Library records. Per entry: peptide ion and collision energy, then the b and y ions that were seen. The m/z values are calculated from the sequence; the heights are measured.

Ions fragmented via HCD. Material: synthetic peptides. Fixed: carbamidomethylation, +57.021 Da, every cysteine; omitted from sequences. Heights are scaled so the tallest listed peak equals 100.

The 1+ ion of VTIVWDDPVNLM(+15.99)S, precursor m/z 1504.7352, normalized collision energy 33
201.123	29	b2
253.085	59	y2
314.207	100	b3
366.169	34	y3
413.276	85	b4
480.212	26	y4
599.355	26	b5
676.333	88	y6
714.382	18	b6
791.360	11	y7
829.409	28	b7
926.462	12	b8
1092.467	7	y9
1252.657	13	b11

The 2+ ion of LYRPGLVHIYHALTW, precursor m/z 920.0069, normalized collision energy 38
205.097	13	y1
306.145	12	y2
400.245	4	b7++
433.256	17	b3
468.774	100	b8++
525.316	37	b9++
606.848	20	b10++
627.325	3	y5
675.378	24	b11++
700.414	10	b6
710.896	13	b12++
799.482	62	b7
936.541	47	b8
1049.625	28	b9
1212.689	42	b10

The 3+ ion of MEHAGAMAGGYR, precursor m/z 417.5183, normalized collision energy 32
169.595	1	y2++
175.119	16	y1
198.106	2	y3++
226.616	1	y4++
235.097	1	b4++
261.090	1	b2
262.135	2	y5++
263.608	1	b5++
299.126	1	b6++
327.655	1	y6++
338.182	8	y2
364.646	1	b7++
395.204	18	y3
398.149	12	b3
452.225	100	y4
469.186	6	b4
495.732	1	y10++
523.262	70	y5
526.208	15	b5
560.254	1	y11++
597.245	48	b6
654.303	4	y6
728.285	8	b7
782.361	1	y8
799.323	1	b8
853.398	1	y9

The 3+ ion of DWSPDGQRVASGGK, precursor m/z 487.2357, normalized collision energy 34
131.081	1	y3++
147.113	66	y1
204.134	12	y2
261.156	9	y3
302.114	32	b2
337.701	1	y7++
348.188	10	y4
389.146	3	b3
401.730	4	y8++
419.225	5	y5
430.241	51	y9++
487.754	100	y10++
518.293	4	y6
536.281	91	y11++
579.797	49	y12++
674.394	5	y7
802.453	3	y8
859.474	8	y9
974.501	11	y10

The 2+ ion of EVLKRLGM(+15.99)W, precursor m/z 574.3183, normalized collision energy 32
205.097	46	y1
229.118	96	b2
342.202	6	b3
352.133	17	y2
370.245	2	b6++
398.756	2	b7++
403.721	17	y6++
409.154	7	y3
460.263	100	y7++
472.273	56	b8++
509.797	38	y8++
522.238	8	y4
626.398	21	b5
678.339	55	y5
739.482	9	b6
796.504	12	b7
806.434	77	y6
919.518	98	y7
943.539	12	b8
1018.587	3	y8

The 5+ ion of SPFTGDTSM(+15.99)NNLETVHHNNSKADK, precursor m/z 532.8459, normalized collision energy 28
147.113	17	y1
185.092	32	b2
332.160	11	b3
333.177	8	y3
417.546	14	y11+++
433.208	8	b4
457.228	16	y8++
460.560	20	y12+++
490.230	14	b5
498.255	48	y13+++
525.757	37	y9++
536.269	33	y14+++
574.284	54	y15+++
575.292	19	y10++
605.257	44	b6
623.295	69	y16+++
625.815	64	y11++
652.306	20	y17+++
690.337	100	y12++
706.304	22	b7
746.879	45	y13++
803.900	12	y14++
860.922	11	y15++

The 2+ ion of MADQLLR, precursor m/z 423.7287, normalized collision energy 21
175.119	10	y1
203.085	40	b2
265.176	1	y4++
288.203	11	y2
318.112	8	b3
322.690	3	y5++
358.208	2	y6++
401.287	14	y3
446.170	3	b4
529.346	17	y4
559.254	3	b5
644.373	100	y5
672.339	1	b6
715.410	80	y6

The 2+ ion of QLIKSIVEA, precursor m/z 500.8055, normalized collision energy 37
219.098	44	y2
242.150	100	b2
318.166	23	y3
355.234	62	b3
456.282	34	b8++
483.329	16	b4
570.361	30	b5
646.377	43	y6
683.445	34	b6
759.461	24	y7
782.513	11	b7

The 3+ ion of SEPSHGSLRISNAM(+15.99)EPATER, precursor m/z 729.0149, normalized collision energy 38
175.119	52	y1
217.082	27	b2
287.153	9	y5++
314.135	2	b3
405.209	7	y3
476.236	10	b9++
476.246	10	y4
573.299	100	y5
576.294	2	b11++
633.315	1	b12++
702.342	20	y6
752.383	2	y13++
795.363	1	b8
795.899	6	y14++
806.873	2	b15++
824.410	41	y15++
849.377	4	y7
892.939	9	y16++
920.414	3	y8
936.455	14	y17++
984.981	10	y18++

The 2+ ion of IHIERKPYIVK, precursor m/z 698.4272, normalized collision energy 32
147.113	31	y1
246.181	33	y2
251.150	100	b2
359.265	10	y3
364.234	22	b3
493.277	9	b4
519.298	52	b8++
573.356	4	y9++
575.840	34	b9++
619.381	15	y5
625.374	56	b10++
641.885	50	y10++
649.378	8	b5
777.473	23	b6
903.577	5	y7
1032.620	18	y8
1037.589	17	b8
1145.704	51	y9
1150.673	32	b9
1249.742	10	b10

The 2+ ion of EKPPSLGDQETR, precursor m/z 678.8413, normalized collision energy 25
175.119	1	y1
258.145	1	b2
276.167	2	y2
353.162	1	y6++
355.198	1	b3
405.209	1	y3
452.250	1	b4
501.746	1	y9++
533.268	2	y4
541.262	1	b10++
550.273	100	y10++
614.320	2	y11++
648.295	1	y5
652.366	1	b6
705.316	1	y6
709.388	1	b7
818.400	1	y7
824.415	1	b8
905.432	1	y8
1002.485	4	y9
1081.516	1	b10
1099.538	11	y10

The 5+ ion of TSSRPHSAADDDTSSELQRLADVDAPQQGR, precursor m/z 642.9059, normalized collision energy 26
175.119	13	y1
232.140	7	y2
293.159	98	y5++
328.677	13	y6++
360.199	13	y3
432.220	6	b4
448.223	6	b9++
488.258	17	y4
505.736	11	b10++
563.250	13	b11++
585.299	100	y11++
585.310	100	y5
620.763	25	b12++
656.347	19	y6
666.332	8	b6
671.287	25	b13++
681.310	19	b19+++
714.803	12	b14++
719.005	17	b20+++
727.379	5	y13++
742.684	11	b21+++
771.374	31	y7
781.027	47	b22+++
822.840	24	b16++
852.392	34	b24+++
1171.036	7	b22++

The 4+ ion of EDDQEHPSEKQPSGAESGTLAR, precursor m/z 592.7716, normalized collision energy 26
175.119	7	y1
180.124	3	y3++
230.648	6	y4++
245.077	4	b2
246.156	29	y2
259.158	2	y5++
302.674	12	y6++
359.240	46	y3
367.196	4	y7++
460.288	38	y4
517.309	74	y5
523.267	15	y11++
538.941	7	y16+++
584.627	10	y17+++
604.341	100	y6
627.641	8	y18+++
662.276	2	b11++
670.328	8	y19+++
708.670	41	y20+++
733.384	23	y7
747.012	15	y21+++
754.264	4	b6
754.318	3	b13++
759.381	2	y15++
804.421	3	y8
807.908	16	y16++
818.348	5	b15++
861.442	6	y9
882.869	4	b16++
938.349	2	b8
948.474	3	y10
1045.527	7	y11